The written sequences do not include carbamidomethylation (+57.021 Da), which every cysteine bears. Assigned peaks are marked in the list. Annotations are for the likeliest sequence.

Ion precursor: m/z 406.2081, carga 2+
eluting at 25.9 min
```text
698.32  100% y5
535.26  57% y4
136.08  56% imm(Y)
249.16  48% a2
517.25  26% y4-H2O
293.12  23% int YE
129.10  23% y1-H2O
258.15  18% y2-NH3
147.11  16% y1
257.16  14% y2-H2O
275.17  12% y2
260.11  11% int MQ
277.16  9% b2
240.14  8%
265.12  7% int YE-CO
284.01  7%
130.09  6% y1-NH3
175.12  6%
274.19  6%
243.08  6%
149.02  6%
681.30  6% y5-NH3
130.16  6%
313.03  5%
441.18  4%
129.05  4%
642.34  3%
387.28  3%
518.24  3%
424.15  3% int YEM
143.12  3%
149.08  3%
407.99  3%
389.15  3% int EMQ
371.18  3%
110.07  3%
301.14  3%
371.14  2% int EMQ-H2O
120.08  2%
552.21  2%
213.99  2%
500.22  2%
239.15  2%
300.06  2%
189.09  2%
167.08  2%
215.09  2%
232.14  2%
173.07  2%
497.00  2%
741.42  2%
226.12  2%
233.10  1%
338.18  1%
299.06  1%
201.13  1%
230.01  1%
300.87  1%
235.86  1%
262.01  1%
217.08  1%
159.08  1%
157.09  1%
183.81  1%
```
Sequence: IYEMQK (confidence 90%)
Modifications: none
Explained intensity: 78%
Source protein: Thyroid receptor-interacting protein 11 (TRIP11, Q15643)
Residues: 287-292
Protein's organism: Homo sapiens
Measured neutral mass: 810.402 Da
Residues whose order the peaks leave open: E3-M4

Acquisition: The sample was obtained from Homo sapiens. Cleaved with trypsin. Tandem mass spectra were obtained by HCD.